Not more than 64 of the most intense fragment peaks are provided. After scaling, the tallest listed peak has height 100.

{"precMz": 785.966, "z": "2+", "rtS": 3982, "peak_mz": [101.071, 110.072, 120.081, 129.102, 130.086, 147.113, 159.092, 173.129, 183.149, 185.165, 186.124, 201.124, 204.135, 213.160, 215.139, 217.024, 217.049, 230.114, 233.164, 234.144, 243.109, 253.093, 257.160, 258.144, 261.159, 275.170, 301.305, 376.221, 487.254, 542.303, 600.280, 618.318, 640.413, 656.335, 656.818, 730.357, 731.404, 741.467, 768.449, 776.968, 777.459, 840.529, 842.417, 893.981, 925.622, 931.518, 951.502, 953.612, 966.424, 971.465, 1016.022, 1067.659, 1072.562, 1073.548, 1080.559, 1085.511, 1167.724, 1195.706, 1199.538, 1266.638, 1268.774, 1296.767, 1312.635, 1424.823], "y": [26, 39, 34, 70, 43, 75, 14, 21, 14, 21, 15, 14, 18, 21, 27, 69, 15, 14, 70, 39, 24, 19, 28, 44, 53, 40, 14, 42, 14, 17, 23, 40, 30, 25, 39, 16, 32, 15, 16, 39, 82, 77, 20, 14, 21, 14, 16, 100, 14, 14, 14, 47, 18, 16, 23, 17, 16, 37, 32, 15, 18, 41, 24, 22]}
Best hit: SIARVLTVINQTQK
Confidence: confident
Molecular formula: C68H123N21O21
Monoisotopic mass: 1569.9202 Da
Explained intensity: 60%
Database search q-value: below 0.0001
Protein: Large ribosomal subunit protein uL29 (Rpl35, Q6ZWV7)
Organism: Mus musculus
Observed mass: 1569.917 Da
Residues whose order the peaks leave open: S1-I2, A3-L6
Explained peaks: 147.11 -> y1 | 275.17 -> y2 | 376.22 -> y3 | 618.32 -> y5 | 731.40 -> y6 | 931.52 -> y8 | 201.12 -> b2 | 640.41 -> b6 | 741.47 -> b7 | 840.53 -> b8 | 953.61 -> b9 | 1067.66 -> b10 | 1195.71 -> b11 | 1296.77 -> b12 | 1424.82 -> b13 | 129.10 -> y1-H2O | 130.09 -> y1-NH3 | 257.16 -> y2-H2O | 258.14 -> y2-NH3 | 487.25 -> y4-NH3 | 173.13 -> a2 | 925.62 -> a9 | 1167.72 -> a11 | 1268.77 -> a12 | 776.97 -> precursor-H2O++ | 777.46 -> precursor-NH3++ | 185.17 -> internal-VL-CO | 213.16 -> internal-VL | 215.14 -> internal-LT | 230.11 -> internal-QT | 243.11 -> internal-NQ | 101.07 -> imm Q
Probably mixed in: LFINNEWHDAVSK (2+), giving 234.14 -> y2 | 261.16 -> b2 | 656.34 -> y6 | 842.42 -> y7 | 1199.54 -> y10 | 1312.64 -> y11

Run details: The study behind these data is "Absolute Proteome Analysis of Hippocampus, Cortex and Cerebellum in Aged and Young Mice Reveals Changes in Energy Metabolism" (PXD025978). The sample originates from Mus musculus. The peptides come from proteins digested with trypsin. MS/MS on Q Exactive HF, fragmentation by HCD.